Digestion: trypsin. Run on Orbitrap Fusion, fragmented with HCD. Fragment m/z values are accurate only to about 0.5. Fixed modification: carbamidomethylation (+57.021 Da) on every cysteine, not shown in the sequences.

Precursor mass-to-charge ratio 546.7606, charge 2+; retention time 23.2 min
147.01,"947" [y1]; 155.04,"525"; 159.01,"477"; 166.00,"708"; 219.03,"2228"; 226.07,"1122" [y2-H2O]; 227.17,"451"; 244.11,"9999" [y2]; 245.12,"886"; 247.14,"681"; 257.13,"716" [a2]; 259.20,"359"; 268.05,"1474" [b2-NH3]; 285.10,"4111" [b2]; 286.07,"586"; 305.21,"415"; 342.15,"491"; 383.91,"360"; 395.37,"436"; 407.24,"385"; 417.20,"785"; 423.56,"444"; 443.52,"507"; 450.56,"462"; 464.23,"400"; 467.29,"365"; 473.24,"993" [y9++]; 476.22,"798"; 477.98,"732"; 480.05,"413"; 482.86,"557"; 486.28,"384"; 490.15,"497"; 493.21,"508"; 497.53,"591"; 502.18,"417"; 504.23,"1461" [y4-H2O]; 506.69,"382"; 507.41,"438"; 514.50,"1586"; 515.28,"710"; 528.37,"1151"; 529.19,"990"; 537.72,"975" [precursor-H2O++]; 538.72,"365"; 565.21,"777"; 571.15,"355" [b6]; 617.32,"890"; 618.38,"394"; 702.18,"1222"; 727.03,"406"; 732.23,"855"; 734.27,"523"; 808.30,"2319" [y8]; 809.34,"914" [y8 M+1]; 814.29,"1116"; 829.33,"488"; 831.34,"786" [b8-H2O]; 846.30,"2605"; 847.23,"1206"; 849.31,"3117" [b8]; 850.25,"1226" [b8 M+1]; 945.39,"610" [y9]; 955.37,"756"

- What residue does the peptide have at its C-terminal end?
  K, lysine.

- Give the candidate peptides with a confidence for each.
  {"FHGTGAYDPK": "99%"}

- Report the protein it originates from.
  1-deoxy-D-xylulose-5-phosphate synthase (dxs, D6GQF0), residues 294 to 303.